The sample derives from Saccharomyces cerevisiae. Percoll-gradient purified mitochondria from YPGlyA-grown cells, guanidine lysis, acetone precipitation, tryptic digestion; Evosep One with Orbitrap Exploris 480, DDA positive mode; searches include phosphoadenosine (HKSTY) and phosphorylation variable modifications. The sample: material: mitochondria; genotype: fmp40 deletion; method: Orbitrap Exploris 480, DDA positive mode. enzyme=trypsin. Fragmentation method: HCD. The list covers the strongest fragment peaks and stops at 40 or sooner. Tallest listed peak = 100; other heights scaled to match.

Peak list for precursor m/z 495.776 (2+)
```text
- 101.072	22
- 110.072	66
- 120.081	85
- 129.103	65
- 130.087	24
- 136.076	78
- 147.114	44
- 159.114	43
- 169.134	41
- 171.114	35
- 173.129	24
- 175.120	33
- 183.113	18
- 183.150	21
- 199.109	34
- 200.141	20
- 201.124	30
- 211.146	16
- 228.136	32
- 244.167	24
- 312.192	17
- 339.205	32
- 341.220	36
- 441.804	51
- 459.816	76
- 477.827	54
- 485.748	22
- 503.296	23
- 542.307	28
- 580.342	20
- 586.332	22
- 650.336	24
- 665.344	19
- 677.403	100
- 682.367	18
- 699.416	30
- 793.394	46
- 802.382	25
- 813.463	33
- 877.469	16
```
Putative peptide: INIM[+15.9949]TNLR
Estimated confidence: 0.90
Modifications: oxidation on M4; Molecular formula: C41H75N13O13S; Calculated monoisotopic mass: 989.5328 Da; Share of listed intensity explained: 19%; From protein: Ribosome assembly protein RSM22, mitochondrial (RSM22, P36056); Residues: 253-260; Species: Saccharomyces cerevisiae; Measured neutral mass: 989.537 Da
Fragment assignments:
```text
- 101.072	22 unknown
- 110.072	66 unknown
- 120.081	85 unknown
- 129.103	65 unknown
- 130.087	24 unknown
- 136.076	78 unknown
- 147.114	44 unknown
- 159.114	43 unknown
- 169.134	41 unknown
- 171.114	35 unknown
- 173.129	24 unknown
- 175.120	33 y1
- 183.113	18 unknown
- 183.150	21 unknown
- 199.109	34 unknown
- 200.141	20 a2
- 201.124	30 unknown
- 211.146	16 unknown
- 228.136	32 b2
- 244.167	24 unknown
- 312.192	17 unknown
- 339.205	32 unknown
- 341.220	36 b3
- 441.804	51 unknown
- 459.816	76 unknown
- 477.827	54 unknown
- 485.748	22 unknown
- 503.296	23 y4
- 542.307	28 unknown
- 580.342	20 unknown
- 586.332	22 y5-CH4SO
- 650.336	24 y5
- 665.344	19 unknown
- 677.403	100 unknown
- 682.367	18 unknown
- 699.416	30 y6-CH4SO
- 793.394	46 unknown
- 802.382	25 unknown
- 813.463	33 y7-CH4SO
- 877.469	16 y7
```